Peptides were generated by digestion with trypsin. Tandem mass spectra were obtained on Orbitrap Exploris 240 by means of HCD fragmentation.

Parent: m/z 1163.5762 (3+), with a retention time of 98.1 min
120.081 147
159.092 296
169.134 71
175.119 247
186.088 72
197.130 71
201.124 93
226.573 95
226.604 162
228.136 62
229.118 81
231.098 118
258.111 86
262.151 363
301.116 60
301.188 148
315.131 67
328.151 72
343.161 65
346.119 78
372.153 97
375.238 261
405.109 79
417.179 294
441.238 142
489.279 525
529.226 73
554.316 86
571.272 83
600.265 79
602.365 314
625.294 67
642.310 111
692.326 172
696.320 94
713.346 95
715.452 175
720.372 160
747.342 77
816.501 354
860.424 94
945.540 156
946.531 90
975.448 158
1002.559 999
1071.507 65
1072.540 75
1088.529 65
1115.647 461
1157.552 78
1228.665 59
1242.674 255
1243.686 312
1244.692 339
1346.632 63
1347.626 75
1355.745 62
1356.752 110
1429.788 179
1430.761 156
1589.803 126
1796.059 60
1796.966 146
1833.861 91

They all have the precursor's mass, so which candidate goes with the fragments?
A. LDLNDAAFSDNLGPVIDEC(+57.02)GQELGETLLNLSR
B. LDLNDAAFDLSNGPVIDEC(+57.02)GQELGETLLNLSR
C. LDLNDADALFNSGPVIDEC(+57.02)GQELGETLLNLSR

Answer B: LDLNDAAFDLSNGPVIDEC(+57.02)GQELGETLLNLSR.

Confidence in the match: near certain
Annotation:
imm F 120.081
internal-PV-CO 169.134
y1 175.119
internal-GQ 186.088
internal-PV 197.130
a2 201.124
internal-LN 228.136
b2 229.118
internal-ET 231.098
internal-QE 258.111
y2 262.151
internal-NDA 301.116
internal-GQE 315.131
internal-DLN 343.161
internal-C(+57.02)GQ 346.119
internal-NDAA 372.153
y3 375.238
internal-DEC(+57.02) 405.109
y4 489.279
b5 571.272
y5 602.365
b6-NH3 625.294
b6 642.310
b7-NH3 696.320
b7 713.346
y6 715.452
y7 816.501
b8 860.424
y8 945.540
b9 975.448
y9 1002.559
b10-NH3 1071.507
b10 1088.529
y10 1115.647
y21++ 1157.552
y11 1244.692
b13 1346.632
b13 M+1 1347.626
y13 1429.788
y14 1589.803
y16 1833.861